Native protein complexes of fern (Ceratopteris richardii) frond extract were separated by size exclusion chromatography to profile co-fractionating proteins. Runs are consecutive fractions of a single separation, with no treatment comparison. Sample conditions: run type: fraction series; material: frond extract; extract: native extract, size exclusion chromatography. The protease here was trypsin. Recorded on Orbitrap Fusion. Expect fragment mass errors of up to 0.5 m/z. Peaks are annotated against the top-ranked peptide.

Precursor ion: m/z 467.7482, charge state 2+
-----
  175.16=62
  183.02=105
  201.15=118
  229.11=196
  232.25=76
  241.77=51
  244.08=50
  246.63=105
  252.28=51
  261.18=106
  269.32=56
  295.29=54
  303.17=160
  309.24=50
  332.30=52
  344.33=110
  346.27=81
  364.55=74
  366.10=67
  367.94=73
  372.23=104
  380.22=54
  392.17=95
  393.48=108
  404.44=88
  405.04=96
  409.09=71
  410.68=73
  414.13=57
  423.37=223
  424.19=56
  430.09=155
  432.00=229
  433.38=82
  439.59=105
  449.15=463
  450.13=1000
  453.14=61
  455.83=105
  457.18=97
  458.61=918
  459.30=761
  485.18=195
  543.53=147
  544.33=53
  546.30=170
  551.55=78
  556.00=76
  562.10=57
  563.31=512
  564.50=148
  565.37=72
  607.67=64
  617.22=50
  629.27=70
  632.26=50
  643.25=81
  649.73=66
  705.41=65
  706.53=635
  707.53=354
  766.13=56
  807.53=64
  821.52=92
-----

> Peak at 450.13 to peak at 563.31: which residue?
Difference 113.18, in line with leucine or isoleucine (L/I) (residue mass 113.08).

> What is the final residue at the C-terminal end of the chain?
The residue is arginine (R).

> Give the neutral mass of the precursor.
933.482 Da, the result of (m/z minus 1.00728) times 2.

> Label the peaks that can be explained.
175.16 y1, 229.11 y2-NH3, 303.17 y3, 372.23 b4, 450.13 y4, 458.61 precursor-H2O^2, 485.18 b5, 546.30 y5-NH3, 563.31 y5, 564.50 y5+i, 632.26 b6

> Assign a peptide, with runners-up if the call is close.
#1 GAGWLFGAR: 99%

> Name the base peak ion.
Ion y4 is the peak at m/z 450.13: the last 4 residues (FGAR), charge 1+.